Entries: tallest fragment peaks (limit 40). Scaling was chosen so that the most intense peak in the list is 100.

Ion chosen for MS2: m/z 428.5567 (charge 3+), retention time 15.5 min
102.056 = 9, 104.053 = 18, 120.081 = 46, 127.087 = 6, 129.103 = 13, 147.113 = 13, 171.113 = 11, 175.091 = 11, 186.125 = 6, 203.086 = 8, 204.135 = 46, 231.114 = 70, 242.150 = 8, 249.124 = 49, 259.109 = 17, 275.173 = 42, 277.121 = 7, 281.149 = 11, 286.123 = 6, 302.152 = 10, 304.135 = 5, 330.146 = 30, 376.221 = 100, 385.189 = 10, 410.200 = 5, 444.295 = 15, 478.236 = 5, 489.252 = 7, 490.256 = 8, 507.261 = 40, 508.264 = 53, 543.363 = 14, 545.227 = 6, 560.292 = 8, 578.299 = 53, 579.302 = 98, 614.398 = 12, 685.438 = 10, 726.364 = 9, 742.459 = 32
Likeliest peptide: AKAM(ox)AAFVMAEK
Estimated probability: 85%
Error: +5.4 ppm
Explained intensity: 13%
Bonds covered: 4 of 11
Organism: Methanococcus maripaludis
Interpreted peaks: {"imm. E": 102.06, "imm. M": 104.05, "imm. F": 120.08, "b3-H2O++": 127.09, "y1-H2O": 129.10, "y1": 147.11, "y4": 478.24, "b5": 489.25, "b6": 560.29}
Further peaks fit a co-eluting peptide: IGAAVVVAR, 2+, precursor 428.28. Ions: b2 171.11, b3 242.15, y4 444.30, y5 543.36, y6 614.40, y7 685.44, y8 742.46

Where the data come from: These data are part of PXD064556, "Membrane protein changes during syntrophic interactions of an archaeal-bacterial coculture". The study's record names Nitratidesulfovibrio vulgaris str. Hildenborough and Methanococcus maripaludis S2. Sample details: material: whole cells; medium: CCMA medium, anaerobic, 37 °C; time: stationary phase. Peptides were generated by digestion with trypsin. The fragmentation method was HCD, and the measurements were made on Orbitrap Exploris 480.